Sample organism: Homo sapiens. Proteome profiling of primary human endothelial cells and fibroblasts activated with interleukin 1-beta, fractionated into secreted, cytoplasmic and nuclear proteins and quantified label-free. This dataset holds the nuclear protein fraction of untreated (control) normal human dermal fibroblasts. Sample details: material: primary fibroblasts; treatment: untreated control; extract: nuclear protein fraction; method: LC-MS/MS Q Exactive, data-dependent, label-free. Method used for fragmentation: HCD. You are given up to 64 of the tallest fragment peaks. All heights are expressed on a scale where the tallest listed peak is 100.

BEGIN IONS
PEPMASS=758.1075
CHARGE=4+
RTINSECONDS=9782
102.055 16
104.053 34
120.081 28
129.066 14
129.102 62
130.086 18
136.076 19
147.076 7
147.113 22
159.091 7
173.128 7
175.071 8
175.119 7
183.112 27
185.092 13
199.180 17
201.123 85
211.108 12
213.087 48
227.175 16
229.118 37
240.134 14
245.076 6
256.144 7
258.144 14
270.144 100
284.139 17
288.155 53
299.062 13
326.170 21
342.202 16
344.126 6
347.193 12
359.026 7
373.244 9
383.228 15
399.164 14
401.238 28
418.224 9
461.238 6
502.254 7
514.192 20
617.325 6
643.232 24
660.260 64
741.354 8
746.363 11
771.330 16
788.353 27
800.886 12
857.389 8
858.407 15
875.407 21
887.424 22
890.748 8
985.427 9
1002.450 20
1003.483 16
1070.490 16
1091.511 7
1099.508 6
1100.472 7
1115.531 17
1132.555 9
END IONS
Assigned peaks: 102.06 a1; 104.05 immonium M; 120.08 immonium F; 129.10 y1-H2O; 130.09 y1-NH3; 136.08 immonium Y; 147.11 y1; 201.12 a2; 211.11 b2-H2O; 229.12 b2; 258.14 y2-H2O; 326.17 int PDL; 344.13 int MPD; 347.19 y3; 418.22 y4; 502.25 y9(2+); 617.33 y6; 746.36 y7; 800.89 y14(2+); 857.39 y8-H2O; 858.41 y15(2+); 875.41 y8; 890.75 y22(3+); 1091.51 y18(2+); 1115.53 y10-NH3; 1132.56 y10
Leading candidate: EVMPDLYFYRDPEEIEKEEQAAAEK (confidence 99%)
PTMs: none
Molecular formula: C134H201N31O47S
Calculated mass: 3028.4012 Da
Error: -0.1 ppm